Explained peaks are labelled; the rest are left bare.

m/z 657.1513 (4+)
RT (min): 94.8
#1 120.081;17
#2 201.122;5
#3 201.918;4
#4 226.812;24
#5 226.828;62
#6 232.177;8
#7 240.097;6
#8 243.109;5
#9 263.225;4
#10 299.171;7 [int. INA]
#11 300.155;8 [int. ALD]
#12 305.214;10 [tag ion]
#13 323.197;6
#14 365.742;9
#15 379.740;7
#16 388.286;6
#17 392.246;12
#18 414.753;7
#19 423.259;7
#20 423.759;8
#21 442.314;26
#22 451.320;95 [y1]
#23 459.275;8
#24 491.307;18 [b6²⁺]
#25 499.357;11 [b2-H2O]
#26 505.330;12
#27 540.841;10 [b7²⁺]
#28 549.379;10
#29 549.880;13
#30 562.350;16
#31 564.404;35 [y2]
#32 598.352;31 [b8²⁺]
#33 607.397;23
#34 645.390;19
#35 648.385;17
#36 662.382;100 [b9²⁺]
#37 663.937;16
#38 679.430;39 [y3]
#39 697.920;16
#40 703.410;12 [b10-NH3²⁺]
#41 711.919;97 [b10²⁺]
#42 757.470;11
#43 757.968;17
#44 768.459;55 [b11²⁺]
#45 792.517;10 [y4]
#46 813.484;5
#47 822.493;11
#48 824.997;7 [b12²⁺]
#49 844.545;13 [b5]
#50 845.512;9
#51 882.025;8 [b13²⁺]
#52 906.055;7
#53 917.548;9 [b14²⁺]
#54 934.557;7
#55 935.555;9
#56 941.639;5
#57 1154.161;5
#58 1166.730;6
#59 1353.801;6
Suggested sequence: (+304.21)-VILVDHVDQVLINALDIK(+304.21)
P(correct): 99%
Matched intensity: 55% | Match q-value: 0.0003 | Taxon: Bdellovibrio bacteriovorus | Observed mass: 2624.576 Da

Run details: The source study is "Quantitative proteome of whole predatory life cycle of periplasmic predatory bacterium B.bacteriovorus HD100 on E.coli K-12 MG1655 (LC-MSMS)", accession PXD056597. The biological material was derived from Bdellovibrio bacteriovorus HD100. The sample: strain: HD100 and K-12 MG1655; material: cell pellet; genotype: wild type; medium: Ca/HEPES buffer. Proteolysis was carried out with trypsin. The spectra were recorded on Orbitrap Fusion Lumos.